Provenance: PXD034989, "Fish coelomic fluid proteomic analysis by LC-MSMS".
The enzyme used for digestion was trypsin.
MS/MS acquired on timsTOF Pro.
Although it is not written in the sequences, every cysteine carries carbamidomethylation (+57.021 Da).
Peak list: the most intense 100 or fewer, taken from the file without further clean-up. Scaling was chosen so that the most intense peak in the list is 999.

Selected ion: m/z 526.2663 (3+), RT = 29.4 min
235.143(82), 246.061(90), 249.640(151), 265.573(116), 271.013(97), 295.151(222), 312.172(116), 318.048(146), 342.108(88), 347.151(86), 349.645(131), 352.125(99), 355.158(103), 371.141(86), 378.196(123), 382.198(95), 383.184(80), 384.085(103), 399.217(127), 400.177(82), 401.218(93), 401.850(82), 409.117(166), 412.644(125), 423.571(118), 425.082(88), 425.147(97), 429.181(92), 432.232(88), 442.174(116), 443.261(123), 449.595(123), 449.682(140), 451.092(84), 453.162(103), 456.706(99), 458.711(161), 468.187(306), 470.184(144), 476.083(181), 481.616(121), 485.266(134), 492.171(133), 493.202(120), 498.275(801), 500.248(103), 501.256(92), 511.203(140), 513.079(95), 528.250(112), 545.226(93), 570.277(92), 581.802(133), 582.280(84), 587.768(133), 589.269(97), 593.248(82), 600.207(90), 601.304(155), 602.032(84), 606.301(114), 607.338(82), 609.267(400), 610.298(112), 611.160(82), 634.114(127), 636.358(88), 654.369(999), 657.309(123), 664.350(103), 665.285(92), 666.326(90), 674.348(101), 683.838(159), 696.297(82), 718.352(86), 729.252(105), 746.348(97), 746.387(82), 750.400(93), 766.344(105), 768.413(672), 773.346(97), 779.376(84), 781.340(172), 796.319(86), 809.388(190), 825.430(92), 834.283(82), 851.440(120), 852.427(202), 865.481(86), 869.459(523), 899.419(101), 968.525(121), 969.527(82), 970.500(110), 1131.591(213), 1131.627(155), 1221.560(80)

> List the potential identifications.
LAM(+15.99)NYVTNGVVSHR
Probability: 99%

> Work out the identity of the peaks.
y(4)++: 249.640
y(2)-NH3: 295.151
y(2): 312.172
y(3): 399.217
M(+15.99)NY internal: 425.147
b(4)-NH3: 429.181
y(4): 498.275
b(5): 609.267
y(6)-H2O: 636.358
y(6): 654.369
y(7)-H2O: 750.400
y(7): 768.413
b(7): 809.388
y(8)-H2O: 851.440
y(8)-NH3: 852.427
y(8): 869.459
y(9): 968.525
y(9) isotope: 969.527
y(10): 1131.591